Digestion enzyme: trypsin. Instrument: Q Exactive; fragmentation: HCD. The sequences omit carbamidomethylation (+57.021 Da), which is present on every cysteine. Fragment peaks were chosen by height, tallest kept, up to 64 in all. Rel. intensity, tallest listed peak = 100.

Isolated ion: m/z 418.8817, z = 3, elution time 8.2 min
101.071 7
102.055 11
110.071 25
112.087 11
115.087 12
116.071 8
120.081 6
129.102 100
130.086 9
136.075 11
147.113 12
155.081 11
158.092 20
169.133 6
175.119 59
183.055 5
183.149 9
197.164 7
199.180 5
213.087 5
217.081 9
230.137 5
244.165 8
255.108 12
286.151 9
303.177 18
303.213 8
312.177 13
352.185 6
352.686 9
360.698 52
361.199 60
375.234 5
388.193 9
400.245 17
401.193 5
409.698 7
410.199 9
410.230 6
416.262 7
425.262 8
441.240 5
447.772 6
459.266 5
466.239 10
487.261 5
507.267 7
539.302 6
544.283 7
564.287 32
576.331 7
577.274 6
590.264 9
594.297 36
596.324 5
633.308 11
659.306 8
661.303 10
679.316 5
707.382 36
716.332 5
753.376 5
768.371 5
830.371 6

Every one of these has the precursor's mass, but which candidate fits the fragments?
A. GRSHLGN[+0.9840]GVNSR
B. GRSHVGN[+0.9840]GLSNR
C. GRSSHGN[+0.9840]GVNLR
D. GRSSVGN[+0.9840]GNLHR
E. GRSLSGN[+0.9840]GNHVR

D, that is, GRSSVGN[+0.9840]GNLHR. How many b and y ions match? 1 for A, 1 for B, 2 for C, 12 for D and 1 for E.

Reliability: high
Marked peaks:
* 110.071 = immonium H
* 112.087 = immonium R-NH3
* 158.092 = y(1)-NH3+
* 175.119 = y(1)+
* 312.177 = y(2)+
* 388.193 = b(4)+
* 425.262 = y(3)+
* 459.266 = a(5)+
* 487.261 = b(5)+
* 539.302 = y(4)+
* 544.283 = b(6)+
* 596.324 = y(5)+
* 659.306 = b(7)+
* 716.332 = b(8)+
* 768.371 = y(7)+
* 830.371 = b(9)+